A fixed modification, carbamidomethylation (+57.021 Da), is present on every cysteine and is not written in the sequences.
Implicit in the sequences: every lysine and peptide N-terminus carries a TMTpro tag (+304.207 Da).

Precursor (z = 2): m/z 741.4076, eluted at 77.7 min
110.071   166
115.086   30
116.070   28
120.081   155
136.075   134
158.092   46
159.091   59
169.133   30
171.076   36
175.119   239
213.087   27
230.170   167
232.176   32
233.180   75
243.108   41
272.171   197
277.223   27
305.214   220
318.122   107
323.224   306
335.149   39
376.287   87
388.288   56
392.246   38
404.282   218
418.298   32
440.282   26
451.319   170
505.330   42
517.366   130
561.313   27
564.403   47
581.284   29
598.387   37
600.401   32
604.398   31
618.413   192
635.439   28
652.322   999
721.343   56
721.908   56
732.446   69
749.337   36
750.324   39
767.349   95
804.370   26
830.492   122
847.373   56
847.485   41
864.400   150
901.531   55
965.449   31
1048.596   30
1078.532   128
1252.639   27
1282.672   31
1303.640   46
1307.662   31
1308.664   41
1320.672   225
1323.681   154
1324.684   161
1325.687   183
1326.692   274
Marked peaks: 175.119 y1 | 335.149 y2 | 581.284 y4 | 652.322 y5 | 767.349 y6 | 864.400 y7 | 965.449 y8 | 1078.532 y9 | 404.282 b1 | 517.366 b2 | 618.413 b3 | 830.492 b5 | 901.531 b6 | 1048.596 b7 | 158.092 y1-NH3 | 318.122 y2-NH3 | 749.337 y6-H2O | 750.324 y6-NH3 | 847.373 y7-NH3 | 600.401 b3-H2O | 376.287 a1 | 213.087 internal PD | 120.081 imm. F | 305.214 whole tag
Possible sequences:
- VLTPDAFVCR: high
Molecular formula: C60[13C]7H109N15[15N]2O18S; Precursor error: -1.8 ppm; Matched intensity: 50%; Bonds covered: 9 of 9; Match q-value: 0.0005; Protein match: Plasma kallikrein (KLKB1, P03952); Position in protein: 219-228; Measured neutral mass: 1480.801 Da; Residues the ladder does not order: none

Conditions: In terms of species, the sample is from Homo sapiens. Enzyme used for proteolysis: trypsin. Measured on Orbitrap Exploris 480 (HCD).